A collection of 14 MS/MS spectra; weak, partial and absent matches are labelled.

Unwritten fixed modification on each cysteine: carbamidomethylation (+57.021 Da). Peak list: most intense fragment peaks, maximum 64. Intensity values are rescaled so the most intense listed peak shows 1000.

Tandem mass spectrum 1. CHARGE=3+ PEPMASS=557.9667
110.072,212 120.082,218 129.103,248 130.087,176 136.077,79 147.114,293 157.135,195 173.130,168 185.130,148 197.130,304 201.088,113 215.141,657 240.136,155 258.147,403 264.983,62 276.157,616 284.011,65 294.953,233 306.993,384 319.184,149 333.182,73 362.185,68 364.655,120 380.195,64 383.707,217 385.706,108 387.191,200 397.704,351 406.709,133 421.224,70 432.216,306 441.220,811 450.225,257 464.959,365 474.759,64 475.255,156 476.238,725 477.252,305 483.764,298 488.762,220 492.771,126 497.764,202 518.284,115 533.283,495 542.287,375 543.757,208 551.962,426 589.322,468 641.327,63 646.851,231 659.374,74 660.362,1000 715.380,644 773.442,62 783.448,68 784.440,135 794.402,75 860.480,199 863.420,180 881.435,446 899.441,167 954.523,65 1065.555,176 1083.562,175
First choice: ELHRFESIAIAQ[+0.9840]EK - high
Modified residues: deamidation on Q12
Molecular formula: C74H118N20O24
Order not shown by the fragments: E1-L2, R4-E6, A11-Q12
Marked peaks: {"imm. H": 110.072, "imm. F": 120.082, "y1-H2O": 129.103, "y1-NH3": 130.087, "y1": 147.114, "internal IA-CO": 157.135, "internal IA": 185.130, "internal AQ[+0.9840]": 201.088, "a2": 215.141, "y2-H2O": 258.147, "y2": 276.157, "b5-H2O²⁺": 333.182, "b3-H2O": 362.185, "b3": 380.195, "y3-H2O": 387.191, "b6-H2O²⁺": 397.704, "b6²⁺": 406.709, "b7-H2O²⁺": 441.220, "b7²⁺": 450.225, "y4": 476.238, "y12³⁺": 477.252, "b8-H2O²⁺": 497.764, "b4-H2O": 518.284, "b9-H2O²⁺": 533.283, "b9²⁺": 542.287, "precursor-H2O³⁺": 551.962, "y5": 589.322, "y11²⁺": 646.851, "y6": 660.362, "y12²⁺": 715.380, "y7": 773.442, "b6-H2O": 794.402, "y8": 860.480, "b7-H2O": 881.435, "b7": 899.441, "b9-H2O": 1065.555, "b9": 1083.562}

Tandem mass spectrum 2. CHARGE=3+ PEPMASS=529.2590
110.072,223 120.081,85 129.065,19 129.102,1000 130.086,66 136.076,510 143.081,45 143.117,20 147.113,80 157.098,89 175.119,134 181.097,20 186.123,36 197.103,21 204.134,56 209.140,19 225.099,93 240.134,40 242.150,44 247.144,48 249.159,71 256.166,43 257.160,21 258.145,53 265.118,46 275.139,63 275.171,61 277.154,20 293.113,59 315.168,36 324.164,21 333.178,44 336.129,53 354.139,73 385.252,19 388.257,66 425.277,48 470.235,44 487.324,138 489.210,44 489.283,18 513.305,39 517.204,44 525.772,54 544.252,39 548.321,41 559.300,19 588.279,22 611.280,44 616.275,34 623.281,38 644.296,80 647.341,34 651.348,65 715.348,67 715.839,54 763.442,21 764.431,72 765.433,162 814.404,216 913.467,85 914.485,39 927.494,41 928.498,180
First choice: [+43.0058]-IYESHVGISSHEGK - high
Modified residues: carbamylation on the N-terminus
Molecular formula: C68H104N20O24
Order not shown by the fragments: Y2-S4, G7-I8
Marked peaks: {"imm. H": 110.072, "a1": 129.102, "y1-NH3": 130.086, "imm. Y": 136.076, "y1": 147.113, "b1": 157.098, "y2-H2O": 186.123, "internal SH-CO": 197.103, "y2": 204.134, "internal SH": 225.099, "internal GIS-H2O": 240.134, "internal GIS": 258.145, "internal YE-CO": 265.118, "internal YE": 293.113, "y3-H2O": 315.168, "internal SHV": 324.164, "y3": 333.178, "internal ESH-H2O": 336.129, "internal ESH": 354.139, "y4": 470.235, "internal YESH": 517.204, "y10²⁺": 525.772, "y6": 644.296, "y13²⁺": 715.348, "y8": 814.404, "y9": 913.467}

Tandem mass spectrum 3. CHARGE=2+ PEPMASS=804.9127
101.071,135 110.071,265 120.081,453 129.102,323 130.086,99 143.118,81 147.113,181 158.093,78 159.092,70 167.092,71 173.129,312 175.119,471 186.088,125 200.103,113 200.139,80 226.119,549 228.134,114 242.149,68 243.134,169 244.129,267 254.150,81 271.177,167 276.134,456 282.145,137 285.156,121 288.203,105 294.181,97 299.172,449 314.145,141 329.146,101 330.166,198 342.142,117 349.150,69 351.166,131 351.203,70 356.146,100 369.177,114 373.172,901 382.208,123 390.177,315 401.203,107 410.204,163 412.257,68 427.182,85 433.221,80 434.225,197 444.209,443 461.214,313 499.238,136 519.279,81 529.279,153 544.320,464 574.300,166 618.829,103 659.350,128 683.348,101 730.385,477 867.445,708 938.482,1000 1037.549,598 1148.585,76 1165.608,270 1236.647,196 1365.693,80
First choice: [+43.0058]-SLEAQVAHADQQLR - high
Modified residues: carbamylation on the N-terminus
Molecular formula: C66H109N23O24
Order not shown by the fragments: S1-L2
Marked peaks: {"imm. Q": 101.071, "imm. H": 110.071, "y1-NH3": 158.093, "y1": 175.119, "internal AQ": 200.103, "internal QV-CO": 200.139, "b2-H2O": 226.119, "internal QV": 228.134, "internal QL": 242.149, "internal LE": 243.134, "b2": 244.129, "y2-NH3": 271.177, "y2": 288.203, "internal AQV": 299.172, "internal EAQ": 329.146, "b3": 373.172, "y7²⁺": 434.225, "b4": 444.209, "y9²⁺": 519.279, "y4": 544.320, "y10-H2O²⁺": 574.300, "y11²⁺": 618.829, "y5": 659.350, "y12²⁺": 683.348, "y6": 730.385, "y7": 867.445, "y8": 938.482, "y9": 1037.549, "y10-NH3": 1148.585, "y10": 1165.608, "y11": 1236.647, "y12": 1365.693}

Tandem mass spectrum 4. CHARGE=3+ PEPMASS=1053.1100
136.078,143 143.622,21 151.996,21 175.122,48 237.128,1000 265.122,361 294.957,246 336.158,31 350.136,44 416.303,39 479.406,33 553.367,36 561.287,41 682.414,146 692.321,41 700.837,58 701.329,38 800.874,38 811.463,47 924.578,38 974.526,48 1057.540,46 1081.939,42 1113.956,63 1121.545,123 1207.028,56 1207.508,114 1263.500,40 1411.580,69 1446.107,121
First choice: TYADYESVNECMEGVCKM[+15.9949]YEEHLKR - low; alternatively TYADYESVNECM[+15.9949]EGVCKMYEEHLKR - very low
The doubt is over which residue is modified.
Marked peaks under the best match: {"imm. Y": 136.078, "y1": 175.122, "a2": 237.128, "b2": 265.122, "b3": 336.158, "y3": 416.303, "y4": 553.367, "y8²⁺": 561.287, "y5": 682.414, "y6": 811.463, "y7": 974.526, "y8": 1121.545, "y22²⁺": 1411.580}

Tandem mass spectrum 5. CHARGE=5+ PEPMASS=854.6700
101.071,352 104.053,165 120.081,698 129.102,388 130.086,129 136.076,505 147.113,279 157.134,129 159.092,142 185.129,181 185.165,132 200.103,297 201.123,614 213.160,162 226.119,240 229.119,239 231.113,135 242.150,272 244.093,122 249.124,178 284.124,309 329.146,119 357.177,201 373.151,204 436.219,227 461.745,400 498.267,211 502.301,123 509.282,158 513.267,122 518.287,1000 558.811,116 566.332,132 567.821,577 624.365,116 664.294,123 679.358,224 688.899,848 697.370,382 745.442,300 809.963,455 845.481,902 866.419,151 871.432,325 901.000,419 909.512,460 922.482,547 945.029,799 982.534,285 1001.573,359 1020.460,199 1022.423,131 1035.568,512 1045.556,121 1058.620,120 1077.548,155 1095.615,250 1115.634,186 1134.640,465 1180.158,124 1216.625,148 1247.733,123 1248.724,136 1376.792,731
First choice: TIHLTMPQLVLQGSYDLQDLLAQAELPAILHTELNLQK via the M+1 peak - fairly high
Modified residues: none
Molecular formula: C192H315N49O58S
Order not shown by the fragments: T1-T5, P7-Q8, Q12-Q18, Q23-A24, P27-I29, T32-L34, N35-Q37
Marked peaks: {"imm. Q": 101.071, "imm. M": 104.053, "y1-H2O": 129.102, "y1-NH3": 130.086, "imm. Y": 136.076, "y1": 147.113, "internal LA-CO": 157.134, "internal LA": 185.129, "internal LV-CO": 185.165, "internal AQ": 200.103, "internal DL-CO": 201.123, "internal LV": 213.160, "internal PQ": 226.119, "internal DL": 229.119, "internal QL": 242.150, "internal QD": 244.093, "internal QAE": 329.146, "internal DLQ": 357.177, "b8²⁺": 461.745, "y4": 502.301, "b9-H2O²⁺": 509.282, "b9²⁺": 518.287, "b10-H2O²⁺": 558.811, "b5": 566.332, "b10²⁺": 567.821, "b11²⁺": 624.365, "b6-H2O": 679.358, "y12²⁺": 688.899, "b6": 697.370, "y13²⁺": 745.442, "y14²⁺": 809.963, "y7": 845.481, "y16-NH3²⁺": 901.000, "y16²⁺": 909.512, "b8": 922.482, "y17²⁺": 945.029, "y8": 982.534, "y18²⁺": 1001.573, "b9": 1035.568, "y28³⁺": 1045.556, "b19²⁺": 1077.548, "y9": 1095.615, "y20²⁺": 1115.634, "b10": 1134.640, "y12": 1376.792}

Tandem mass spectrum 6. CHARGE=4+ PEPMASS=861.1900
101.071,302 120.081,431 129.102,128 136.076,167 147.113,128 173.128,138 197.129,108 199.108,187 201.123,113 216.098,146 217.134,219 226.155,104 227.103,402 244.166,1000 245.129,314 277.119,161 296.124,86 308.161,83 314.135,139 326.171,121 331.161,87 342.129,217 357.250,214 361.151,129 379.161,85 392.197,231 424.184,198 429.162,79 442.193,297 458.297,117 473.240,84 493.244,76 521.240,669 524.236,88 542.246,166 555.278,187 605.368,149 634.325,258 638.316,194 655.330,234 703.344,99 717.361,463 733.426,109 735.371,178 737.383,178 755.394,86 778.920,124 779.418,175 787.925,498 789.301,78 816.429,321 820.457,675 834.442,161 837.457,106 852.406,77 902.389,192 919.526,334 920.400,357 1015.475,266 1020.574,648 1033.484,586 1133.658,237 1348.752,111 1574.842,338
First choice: YSQPEDSLIPFFEITVPESQLTVSQFTLPK via the M+1 peak - fairly high
Modified residues: none
Molecular formula: C160H242N34O50
Order not shown by the fragments: Y1-Q3, P4-L8, P10-T15, P17-E18, S19-Q20
Marked peaks: {"imm. Q": 101.071, "imm. F": 120.081, "y1-H2O": 129.102, "imm. Y": 136.076, "y1": 147.113, "internal SL-CO": 173.128, "internal VP": 197.129, "internal PE-CO": 199.108, "internal SL": 201.123, "internal SQ": 216.098, "internal PF-CO": 217.134, "y2-H2O": 226.155, "internal PE": 227.103, "y2": 244.166, "internal PF": 245.129, "internal FE": 277.119, "internal PES-H2O": 296.124, "internal VPE-H2O": 308.161, "internal PES": 314.135, "internal VPE": 326.171, "internal PED": 342.129, "y3": 357.250, "b3-H2O": 361.151, "b3": 379.161, "internal PFF": 392.197, "internal FFE": 424.184, "internal PEDS": 429.162, "internal SQPE": 442.193, "y4": 458.297, "internal PFFE": 521.240, "internal PEDSL": 542.246, "internal PESQL": 555.278, "y5": 605.368, "internal PFFEI": 634.325, "internal PEDSLI": 655.330, "y6": 733.426, "internal PFFEIT": 735.371, "y14-H2O²⁺": 778.920, "y14-NH3²⁺": 779.418, "y14²⁺": 787.925, "b7-H2O": 789.301, "y7": 820.457, "y15²⁺": 837.457, "b8-H2O": 902.389, "y8": 919.526, "b8": 920.400, "b9-H2O": 1015.475, "y9": 1020.574, "b9": 1033.484, "y10": 1133.658, "y12": 1348.752, "y14": 1574.842}

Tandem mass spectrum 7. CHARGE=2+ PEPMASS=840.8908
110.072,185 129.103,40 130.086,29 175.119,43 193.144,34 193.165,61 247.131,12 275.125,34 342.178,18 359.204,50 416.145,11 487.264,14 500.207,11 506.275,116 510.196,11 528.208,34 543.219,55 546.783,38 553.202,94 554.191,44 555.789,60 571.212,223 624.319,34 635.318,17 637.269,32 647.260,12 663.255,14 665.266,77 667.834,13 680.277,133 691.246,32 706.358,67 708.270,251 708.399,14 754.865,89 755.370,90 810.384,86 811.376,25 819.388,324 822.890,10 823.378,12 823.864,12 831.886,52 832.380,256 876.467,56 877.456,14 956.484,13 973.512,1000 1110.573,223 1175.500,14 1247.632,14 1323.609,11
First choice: [+43.0058]-ESSSHHPGIAEFPSR - high
Modified residues: carbamylation on the N-terminus
Molecular formula: C71H105N23O25
Order not shown by the fragments: G8-I9, P13-S14
Marked peaks: {"imm. H": 110.072, "y1": 175.119, "internal HH-CO": 247.131, "internal HH": 275.125, "y3-NH3": 342.178, "y3": 359.204, "b4-H2O": 416.145, "y9²⁺": 487.264, "y4": 506.275, "a5": 543.219, "y10-H2O²⁺": 546.783, "b5-H2O": 553.202, "y10²⁺": 555.789, "b5": 571.212, "y11²⁺": 624.319, "y5": 635.318, "y12²⁺": 667.834, "a6": 680.277, "y6": 706.358, "b6": 708.270, "y14²⁺": 754.865, "y14²⁺ M+1": 755.370, "precursor-H2O²⁺": 831.886, "precursor-NH3²⁺": 832.380, "y8": 876.467, "y9-NH3": 956.484, "y9": 973.512, "y10": 1110.573, "b11": 1175.500, "y11": 1247.632}

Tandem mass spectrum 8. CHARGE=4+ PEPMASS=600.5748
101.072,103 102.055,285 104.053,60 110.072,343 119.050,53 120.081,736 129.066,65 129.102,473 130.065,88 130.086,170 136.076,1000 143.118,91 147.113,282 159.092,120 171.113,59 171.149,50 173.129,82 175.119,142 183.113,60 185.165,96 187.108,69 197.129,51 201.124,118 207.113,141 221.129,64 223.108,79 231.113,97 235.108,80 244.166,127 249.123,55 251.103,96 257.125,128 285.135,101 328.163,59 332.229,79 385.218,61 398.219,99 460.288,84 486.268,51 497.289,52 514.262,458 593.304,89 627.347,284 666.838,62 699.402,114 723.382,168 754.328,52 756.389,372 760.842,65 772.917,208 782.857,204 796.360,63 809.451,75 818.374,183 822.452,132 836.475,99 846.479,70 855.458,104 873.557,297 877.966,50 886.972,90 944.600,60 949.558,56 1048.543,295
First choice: RDLEIEVVLFHPNYNIN[+0.9840]GKK - low; alternatively RDLEIEVVLFHPN[+0.9840]YNINGKK - very low; alternatively RDLEIEVVLFHPNYN[+0.9840]INGKK - very low
The doubt is over which residue is modified.
Marked peaks under the best match: {"imm. E": 102.055, "imm. H": 110.072, "imm. F": 120.081, "y1-H2O": 129.102, "y1-NH3": 130.086, "imm. Y": 136.076, "y1": 147.113, "b4-NH3²⁺": 249.123, "internal FH": 285.135, "y3": 332.229, "b3": 385.218, "internal LFH": 398.219, "a4": 486.268, "internal VLFH": 497.289, "b4": 514.262, "y10²⁺": 593.304, "b5": 627.347, "y11²⁺": 666.838, "y12²⁺": 723.382, "b6": 756.389, "y13²⁺": 772.917, "y14²⁺": 822.452, "b7": 855.458, "y15-H2O²⁺": 877.966, "y15²⁺": 886.972, "y9": 1048.543}

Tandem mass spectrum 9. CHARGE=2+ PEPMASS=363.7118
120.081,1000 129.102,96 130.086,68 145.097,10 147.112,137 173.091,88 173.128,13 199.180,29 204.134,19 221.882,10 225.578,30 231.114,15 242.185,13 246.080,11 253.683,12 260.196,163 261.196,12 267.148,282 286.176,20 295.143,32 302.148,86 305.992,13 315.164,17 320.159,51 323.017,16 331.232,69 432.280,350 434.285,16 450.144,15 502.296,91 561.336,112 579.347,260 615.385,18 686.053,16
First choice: FFTALK - high
Modified residues: none
Molecular formula: C37H55N7O8
Order not shown by the fragments: none
Marked peaks: {"imm. F": 120.081, "y1-H2O": 129.102, "y1-NH3": 130.086, "internal TA-CO": 145.097, "y1": 147.112, "internal TA": 173.091, "y2-H2O": 242.185, "y2": 260.196, "a2": 267.148, "internal TAL": 286.176, "b2": 295.143, "internal FTA-H2O": 302.148, "internal FTA": 320.159, "y3": 331.232, "y4": 432.280, "y5-H2O": 561.336, "y5": 579.347}

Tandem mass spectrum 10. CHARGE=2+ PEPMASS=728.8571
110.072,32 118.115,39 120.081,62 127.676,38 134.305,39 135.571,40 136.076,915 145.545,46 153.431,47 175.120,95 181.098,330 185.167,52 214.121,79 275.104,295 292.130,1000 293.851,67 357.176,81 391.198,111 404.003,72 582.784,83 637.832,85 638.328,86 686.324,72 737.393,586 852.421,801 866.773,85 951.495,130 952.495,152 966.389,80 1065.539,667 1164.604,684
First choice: YQVNVDGTVAAYR via the M+1 peak - fairly high
Modified residues: none
Molecular formula: C64H98N18O21
Order not shown by the fragments: Y1-Q2, G7-Y12
Marked peaks: {"imm. Y": 136.076, "y1": 175.120, "internal VN": 214.121, "b2-NH3": 275.104, "b2": 292.130, "b3": 391.198, "y12-H2O²⁺": 637.832, "y12-NH3²⁺": 638.328, "y7": 737.393, "y8": 852.421, "y9": 951.495, "y9 M+1": 952.495, "y10": 1065.539, "y11": 1164.604}

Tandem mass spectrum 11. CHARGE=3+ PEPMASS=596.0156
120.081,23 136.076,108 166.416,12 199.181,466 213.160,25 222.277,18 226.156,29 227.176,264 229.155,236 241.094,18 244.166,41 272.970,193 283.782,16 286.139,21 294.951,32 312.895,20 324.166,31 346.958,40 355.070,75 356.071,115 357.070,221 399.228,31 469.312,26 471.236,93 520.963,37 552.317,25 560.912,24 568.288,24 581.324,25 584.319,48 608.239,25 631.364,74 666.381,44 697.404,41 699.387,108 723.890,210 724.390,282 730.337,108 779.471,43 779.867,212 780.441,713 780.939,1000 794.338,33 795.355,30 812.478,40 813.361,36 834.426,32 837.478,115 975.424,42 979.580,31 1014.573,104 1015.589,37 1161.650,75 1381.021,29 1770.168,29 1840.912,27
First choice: IILN[+0.9840]AVFGFINNPKPK - high
Modified residues: deamidation on N4
Molecular formula: C86H136N20O21
Order not shown by the fragments: A5-V6, G8-I10, P13-K14, P15-K16
Marked peaks: {"imm. F": 120.081, "a2": 199.181, "y2-H2O": 226.156, "b2": 227.176, "y2": 244.166, "internal N[+0.9840]AV": 286.139, "y4": 469.312, "y10²⁺": 581.324, "y12²⁺": 666.381, "y6": 697.404, "y13²⁺": 723.890, "y13²⁺ M+1": 724.390, "y14²⁺": 780.441, "y14²⁺ M+1": 780.939, "y9": 1014.573, "y10": 1161.650}

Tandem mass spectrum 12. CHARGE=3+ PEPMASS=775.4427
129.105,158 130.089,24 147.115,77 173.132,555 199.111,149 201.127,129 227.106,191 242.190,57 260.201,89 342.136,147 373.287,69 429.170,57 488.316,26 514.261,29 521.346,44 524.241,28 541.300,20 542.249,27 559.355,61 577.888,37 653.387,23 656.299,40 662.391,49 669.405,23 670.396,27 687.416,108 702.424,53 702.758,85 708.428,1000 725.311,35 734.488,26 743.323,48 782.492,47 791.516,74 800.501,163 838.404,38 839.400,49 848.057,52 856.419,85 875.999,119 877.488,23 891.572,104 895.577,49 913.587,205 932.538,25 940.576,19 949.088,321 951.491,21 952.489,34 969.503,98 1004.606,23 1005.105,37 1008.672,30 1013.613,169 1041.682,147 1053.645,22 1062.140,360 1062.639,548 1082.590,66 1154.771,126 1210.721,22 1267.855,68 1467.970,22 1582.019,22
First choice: SLPEDSLNSLIIKLIQADILK via the M+1 peak - fairly high
Modified residues: none
Molecular formula: C105H183N25O33
Order not shown by the fragments: S1-L2, S9-L10
Marked peaks: {"y1-H2O": 129.105, "y1-NH3": 130.089, "y1": 147.115, "a2": 173.132, "internal PE-CO": 199.111, "b2": 201.127, "internal PE": 227.106, "y2-H2O": 242.190, "y2": 260.201, "internal PED": 342.136, "y3": 373.287, "internal PEDS": 429.170, "y4": 488.316, "y9²⁺": 521.346, "b5-H2O": 524.241, "y5": 559.355, "y10²⁺": 577.888, "internal PEDSLN": 656.299, "y6-H2O": 669.405, "y6": 687.416, "y19³⁺": 708.428, "y13²⁺": 734.488, "y7-H2O": 782.492, "y14²⁺": 791.516, "y7": 800.501, "b8-H2O": 838.404, "b8-NH3": 839.400, "y15²⁺": 848.057, "b8": 856.419, "y16²⁺": 891.572, "y8-H2O": 895.577, "y8": 913.587, "y17-NH3²⁺": 940.576, "y17²⁺": 949.088, "y18-H2O²⁺": 1004.606, "y18-NH3²⁺": 1005.105, "y18²⁺": 1013.613, "y9": 1041.682, "y19²⁺": 1062.140, "y19²⁺ M+1": 1062.639, "y10": 1154.771, "y11": 1267.855, "y13": 1467.970, "y14": 1582.019}

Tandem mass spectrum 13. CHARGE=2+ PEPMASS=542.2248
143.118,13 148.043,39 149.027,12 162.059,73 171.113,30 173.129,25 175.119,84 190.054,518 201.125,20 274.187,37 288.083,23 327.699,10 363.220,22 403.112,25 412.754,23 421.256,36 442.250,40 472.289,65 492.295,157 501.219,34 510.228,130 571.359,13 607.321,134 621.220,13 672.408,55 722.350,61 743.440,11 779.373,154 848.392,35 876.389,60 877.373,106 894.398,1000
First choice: [+43.0058]-M[+15.9949]NGDDAFVR - fairly high
Modified residues: carbamylation on the N-terminus and oxidation on M1
Molecular formula: C43H66N14O17S
Order not shown by the fragments: M1-N2
Marked peaks: {"y1": 175.119, "y2": 274.187, "internal GDD": 288.083, "y3": 421.256, "y4": 492.295, "y5": 607.321, "y6": 722.350, "y7": 779.373, "y8-NH3": 876.389}

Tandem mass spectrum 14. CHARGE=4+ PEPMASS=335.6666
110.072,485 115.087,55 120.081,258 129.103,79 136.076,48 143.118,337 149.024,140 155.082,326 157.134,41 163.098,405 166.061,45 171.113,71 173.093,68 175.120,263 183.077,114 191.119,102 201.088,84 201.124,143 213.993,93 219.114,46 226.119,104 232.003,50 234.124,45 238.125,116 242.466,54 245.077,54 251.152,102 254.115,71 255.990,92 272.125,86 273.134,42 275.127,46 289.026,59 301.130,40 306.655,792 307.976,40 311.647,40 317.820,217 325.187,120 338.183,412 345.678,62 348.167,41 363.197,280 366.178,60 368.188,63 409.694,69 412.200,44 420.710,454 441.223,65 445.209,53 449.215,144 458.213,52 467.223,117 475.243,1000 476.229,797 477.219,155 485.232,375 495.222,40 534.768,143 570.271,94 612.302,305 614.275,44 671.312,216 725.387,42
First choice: EAAVEDLHHYR - high
Modified residues: none
Molecular formula: C58H86N18O19
Order not shown by the fragments: E1-A2
Marked peaks: {"imm. H": 110.072, "imm. Y": 136.076, "internal AV-CO": 143.118, "internal AV": 171.113, "a2": 173.093, "y1": 175.120, "b2-H2O": 183.077, "b2": 201.088, "y3²⁺": 238.125, "y5³⁺": 242.466, "internal ED": 245.077, "internal LH": 251.152, "b3-H2O": 254.115, "b3": 272.125, "internal HY-CO": 273.134, "internal HH": 275.127, "internal HY": 301.130, "y4²⁺": 306.655, "y2": 338.183, "y5²⁺": 363.197, "internal DLH": 366.178, "y6-NH3²⁺": 412.200, "y6²⁺": 420.710, "y3-NH3": 458.213, "y3": 475.243, "y7-H2O²⁺": 476.229, "y7²⁺": 485.232, "internal EDLH": 495.222, "y8²⁺": 534.768, "y4": 612.302, "y5": 725.387}

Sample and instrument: Sample species: Homo sapiens. The proteins had been digested by trypsin. Fragmented using HCD.